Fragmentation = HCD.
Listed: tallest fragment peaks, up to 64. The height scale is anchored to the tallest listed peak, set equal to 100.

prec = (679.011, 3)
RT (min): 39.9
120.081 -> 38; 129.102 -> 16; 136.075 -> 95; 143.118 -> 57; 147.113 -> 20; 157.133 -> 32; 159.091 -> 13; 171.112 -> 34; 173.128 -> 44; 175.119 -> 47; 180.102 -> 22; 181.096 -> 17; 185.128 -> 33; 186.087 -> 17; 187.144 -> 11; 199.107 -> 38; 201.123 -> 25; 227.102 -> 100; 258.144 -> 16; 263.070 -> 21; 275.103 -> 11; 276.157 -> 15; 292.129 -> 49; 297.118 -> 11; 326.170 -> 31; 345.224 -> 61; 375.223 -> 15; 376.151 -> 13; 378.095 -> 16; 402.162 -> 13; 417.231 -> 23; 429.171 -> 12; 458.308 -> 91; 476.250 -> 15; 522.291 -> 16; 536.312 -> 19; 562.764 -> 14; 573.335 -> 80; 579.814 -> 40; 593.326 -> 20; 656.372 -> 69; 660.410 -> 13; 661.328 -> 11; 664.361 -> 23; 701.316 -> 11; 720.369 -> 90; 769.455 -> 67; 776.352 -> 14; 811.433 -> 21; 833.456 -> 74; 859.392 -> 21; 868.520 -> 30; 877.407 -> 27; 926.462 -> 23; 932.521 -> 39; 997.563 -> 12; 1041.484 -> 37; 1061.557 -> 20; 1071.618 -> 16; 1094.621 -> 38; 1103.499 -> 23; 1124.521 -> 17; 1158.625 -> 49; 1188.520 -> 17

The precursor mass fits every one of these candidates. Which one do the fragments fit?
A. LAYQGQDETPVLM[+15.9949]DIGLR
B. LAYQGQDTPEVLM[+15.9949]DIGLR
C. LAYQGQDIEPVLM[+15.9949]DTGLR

Selected: B, LAYQGQDTPEVLM[+15.9949]DIGLR.

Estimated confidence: firm
Ion assignments: int(PE) 227.102 | Y immonium 136.075 | y4 458.308 | y6 720.369 | y5 573.335 | y7 833.456 | y6-64 656.372 | y7-64 769.455 | y3 345.224 | int(IG-28) 143.118 | int(YQ) 292.129 | y10 1158.625 | y1 175.119 | y10^2 579.814 | y8 932.521 | int(TP) 199.107 | y10-64 1094.621 | int(IG) 171.112 | b2 185.128 | a2 157.133 | int(PEV) 326.170 | y8-64 868.520 | b8 877.407 | y7^2 417.231 | b10 1103.499 | b8-18 859.392 | int(M[+15.9949]D) 263.070 | y9 1061.557 | int(QG) 186.087 | int(TP-18) 181.096 | b4 476.250 | b7 776.352 | int(GQDT) 402.162 | int(LM[+15.9949]D) 376.151 | y9-64 997.563 | int(QGQD) 429.171 | int(PEVLM[+15.9949]D) 701.316 | b6 661.328